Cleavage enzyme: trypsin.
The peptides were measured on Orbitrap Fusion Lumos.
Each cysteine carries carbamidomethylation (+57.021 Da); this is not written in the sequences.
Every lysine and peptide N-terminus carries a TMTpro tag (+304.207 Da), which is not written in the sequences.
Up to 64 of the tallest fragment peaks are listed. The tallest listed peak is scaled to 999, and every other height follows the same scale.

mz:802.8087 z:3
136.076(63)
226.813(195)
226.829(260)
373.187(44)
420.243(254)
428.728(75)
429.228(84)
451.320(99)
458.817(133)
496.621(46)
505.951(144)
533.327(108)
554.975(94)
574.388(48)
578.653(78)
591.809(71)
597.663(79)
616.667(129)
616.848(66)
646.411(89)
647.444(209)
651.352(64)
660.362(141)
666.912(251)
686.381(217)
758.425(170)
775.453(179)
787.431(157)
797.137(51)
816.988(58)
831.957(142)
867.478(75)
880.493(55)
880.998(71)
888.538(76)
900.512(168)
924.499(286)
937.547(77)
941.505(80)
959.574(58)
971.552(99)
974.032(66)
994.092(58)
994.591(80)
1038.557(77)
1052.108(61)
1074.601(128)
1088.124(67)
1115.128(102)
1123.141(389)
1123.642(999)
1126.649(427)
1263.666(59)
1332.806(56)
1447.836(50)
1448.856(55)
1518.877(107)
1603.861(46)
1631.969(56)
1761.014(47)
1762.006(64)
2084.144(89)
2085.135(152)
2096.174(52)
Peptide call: DILELADTVSELRPVK (confidence 99%)
Molecular formula: C95[13C]14H186N22[15N]4O33
Theoretical neutral mass: 2405.4027 Da
Error: +0.7 ppm
Explained intensity: 30%
Backbone bonds with an ion: 11 of 15
Observed mass: 2405.404 Da
Stretches of unproven order: T8-E11, P14-V15
Ions assigned: b1 = 420.243, y1 = 451.320, y5²⁺ = 458.817, b2 = 533.327, b3 = 646.411, y3 = 647.444, y9²⁺ = 666.912, b4 = 775.453, p-NH3³⁺ = 797.137, b13²⁺ = 880.493, y13²⁺ = 880.998, b5 = 888.538, y14²⁺ = 937.547, b6 = 959.574, y15²⁺ = 994.092, y15²⁺ iso1 = 994.591, b7 = 1074.601, y9 = 1332.806, y10 = 1447.836, y11 = 1518.877, b12 = 1603.861, y12 = 1631.969, y13 = 1761.014, y13 iso1 = 1762.006